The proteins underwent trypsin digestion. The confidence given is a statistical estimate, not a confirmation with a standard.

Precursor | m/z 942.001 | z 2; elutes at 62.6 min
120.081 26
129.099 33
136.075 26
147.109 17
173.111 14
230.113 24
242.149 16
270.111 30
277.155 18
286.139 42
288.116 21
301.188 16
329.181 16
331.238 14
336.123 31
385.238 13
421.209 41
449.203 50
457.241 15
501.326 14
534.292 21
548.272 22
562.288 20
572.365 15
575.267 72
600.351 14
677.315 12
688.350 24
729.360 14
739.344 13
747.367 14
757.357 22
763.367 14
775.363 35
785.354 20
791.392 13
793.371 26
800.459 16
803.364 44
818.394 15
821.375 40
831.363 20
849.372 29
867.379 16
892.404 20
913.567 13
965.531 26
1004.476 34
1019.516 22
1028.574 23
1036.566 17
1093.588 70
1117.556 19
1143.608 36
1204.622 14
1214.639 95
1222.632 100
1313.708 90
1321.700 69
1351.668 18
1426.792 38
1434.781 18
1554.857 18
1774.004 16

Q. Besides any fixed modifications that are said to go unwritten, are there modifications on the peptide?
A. Negative.

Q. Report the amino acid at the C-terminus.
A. Residue: lysine (K).

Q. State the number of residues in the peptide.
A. The peptide has 18 residues.

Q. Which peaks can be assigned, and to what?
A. y3 +ALK 331.238; y9 965.531; y10 +A 1036.566; y11 +G 1093.588; y12 +E 1222.632; y13 +V 1321.700; y14 +L 1434.781; b3 +IGD 286.139; b4 +Y 449.203; b5 +L 562.288; y12-H2O 1204.622; a4 421.209; a5 534.292; GAT internal 230.113; AAV internal 242.149; Imm-Y 136.075

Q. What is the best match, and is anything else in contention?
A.
1. IGDYLVEGATYEAAVALK | strong

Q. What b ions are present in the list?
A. b3, b4 and b5.